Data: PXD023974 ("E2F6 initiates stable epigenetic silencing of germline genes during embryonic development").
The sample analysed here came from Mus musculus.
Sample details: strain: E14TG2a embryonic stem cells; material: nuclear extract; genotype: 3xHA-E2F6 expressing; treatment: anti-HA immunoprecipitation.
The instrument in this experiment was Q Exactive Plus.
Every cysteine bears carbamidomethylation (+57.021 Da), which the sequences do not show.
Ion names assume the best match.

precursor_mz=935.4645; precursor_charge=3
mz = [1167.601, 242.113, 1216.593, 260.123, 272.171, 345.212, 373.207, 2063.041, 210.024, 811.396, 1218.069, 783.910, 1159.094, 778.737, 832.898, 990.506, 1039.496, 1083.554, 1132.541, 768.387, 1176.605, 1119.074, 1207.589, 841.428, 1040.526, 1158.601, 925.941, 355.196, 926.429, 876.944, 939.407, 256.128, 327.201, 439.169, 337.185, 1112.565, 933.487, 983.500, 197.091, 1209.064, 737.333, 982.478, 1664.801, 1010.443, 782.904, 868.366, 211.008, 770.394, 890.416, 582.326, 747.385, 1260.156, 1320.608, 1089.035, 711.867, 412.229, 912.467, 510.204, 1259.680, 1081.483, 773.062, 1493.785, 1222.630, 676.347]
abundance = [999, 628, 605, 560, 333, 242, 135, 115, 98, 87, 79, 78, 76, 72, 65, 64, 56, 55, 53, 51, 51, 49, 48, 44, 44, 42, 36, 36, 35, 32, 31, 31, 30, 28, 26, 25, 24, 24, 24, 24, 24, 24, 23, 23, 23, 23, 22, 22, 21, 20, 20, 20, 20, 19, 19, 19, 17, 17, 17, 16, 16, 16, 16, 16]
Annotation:
272.171	y2
439.169	y3
510.204	y4
737.333	y6
868.366	y7
939.407	y8
1010.443	y9
1081.483	y10
1320.608	y13
1664.801	y16
832.898	y16^2
890.416	y17^2
925.941	y18^2
982.478	y19^2
1039.496	y20^2
1089.035	y21^2
1132.541	y22^2
1216.593	y24^2
260.123	b3
373.207	b4
841.428	b9
933.487	b20^2
412.229	y4-98
770.394	y7-98
912.467	y9-98
983.500	y10-98
1222.630	y13-98
783.910	y16-98^2
876.944	y18-98^2
990.506	y20-98^2
1083.554	y22-98^2
1119.074	y23-98^2
1167.601	y24-98^2
1207.589	y24-18^2
1259.680	y26-98^2
242.113	b3-18
355.196	b4-18
782.904	b16-17^2
345.212	a4
256.128	internal PAS
327.201	internal VNL
582.326	internal PASVNL
926.429	y18^2 isotope
Sequence: TSAIPASVNLADSRTPAAAAAMNLAS[+79.9663]PR
Match probability: 0.99
Competing matches: none
PTMs: phosphorylation on S26 | Chemical formula: C114H195N36O42PS | Calculated mass: 2803.3688 Da | Error: +1.0 ppm | Bonds covered: 18 of 27 | Protein match: Serine/arginine repetitive matrix protein 2 (Srrm2, Q8BTI8) | Protein's organism: Mus musculus | Precursor neutral mass: 2803.372 Da | Order not fixed by the main ion series: T1-A3, P5-A6, S13-T15, P16-A18, N23-L24, P27-R28